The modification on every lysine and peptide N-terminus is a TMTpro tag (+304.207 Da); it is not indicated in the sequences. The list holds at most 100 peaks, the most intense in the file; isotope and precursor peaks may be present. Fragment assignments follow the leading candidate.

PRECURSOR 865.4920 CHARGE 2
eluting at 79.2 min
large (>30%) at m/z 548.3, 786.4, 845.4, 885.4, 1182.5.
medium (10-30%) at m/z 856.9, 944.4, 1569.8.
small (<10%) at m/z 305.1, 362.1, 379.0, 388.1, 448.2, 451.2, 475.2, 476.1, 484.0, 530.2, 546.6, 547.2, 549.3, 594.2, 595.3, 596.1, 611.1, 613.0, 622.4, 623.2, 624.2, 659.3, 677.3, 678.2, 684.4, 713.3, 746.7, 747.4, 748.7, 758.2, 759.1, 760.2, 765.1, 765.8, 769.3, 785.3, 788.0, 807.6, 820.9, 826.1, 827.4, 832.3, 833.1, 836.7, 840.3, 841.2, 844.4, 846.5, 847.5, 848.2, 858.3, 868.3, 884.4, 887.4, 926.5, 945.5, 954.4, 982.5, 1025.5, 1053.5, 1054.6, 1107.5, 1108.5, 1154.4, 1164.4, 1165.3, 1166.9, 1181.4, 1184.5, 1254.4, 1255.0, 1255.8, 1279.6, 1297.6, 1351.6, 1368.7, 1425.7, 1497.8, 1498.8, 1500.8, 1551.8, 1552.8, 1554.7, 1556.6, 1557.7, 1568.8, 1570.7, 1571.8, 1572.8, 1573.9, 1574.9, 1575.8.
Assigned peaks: 451.2 is y1, 548.3 is y2, 677.3 is y3, 845.4 is y5, 944.4 is y6, 1107.5 is y7, 476.1 is b2, 623.2 is b3, 786.4 is b4, 885.4 is b5, 1053.5 is b7, 1182.5 is b8, 659.3 is y3-18, 827.4 is y5-18, 595.3 is a3, 758.2 is a4, 549.3 is y2 iso1, 624.2 is b3 iso1, 678.2 is y3 iso1, 846.5 is y5 iso1, 945.5 is y6 iso1, 1054.6 is b7 iso1, 1108.5 is y7 iso1
Best hit: GNFYVPAEPK (prob. 0.99)
PTMs: only the fixed ones
Chemical formula: C69[13C]14H126N14[15N]4O21
Calculated mass: 1728.9696 Da
Mass error: -0.1 ppm
Matched intensity: 78%
Protein match: Large ribosomal subunit protein uL30 (RPL7, P18124)
Protein positions: 79-88
Peptide ends: one end was not made by the enzyme

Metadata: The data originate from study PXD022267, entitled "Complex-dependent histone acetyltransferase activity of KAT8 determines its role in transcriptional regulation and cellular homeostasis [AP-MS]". The origin of the sample is Homo sapiens. Conditions of this sample: strain: THP-1; material: cells, anti-FLAG immunoprecipitate; treatment: anti-FLAG pull-down; mixed bait: parental, FLAG-KANSL2, FLAG-KANSL3, FLAG-KAT8. Proteins were digested with trypsin. Fragmentation: CID; instrument: Orbitrap Fusion Lumos. Fragment tolerance: 0.5 m/z.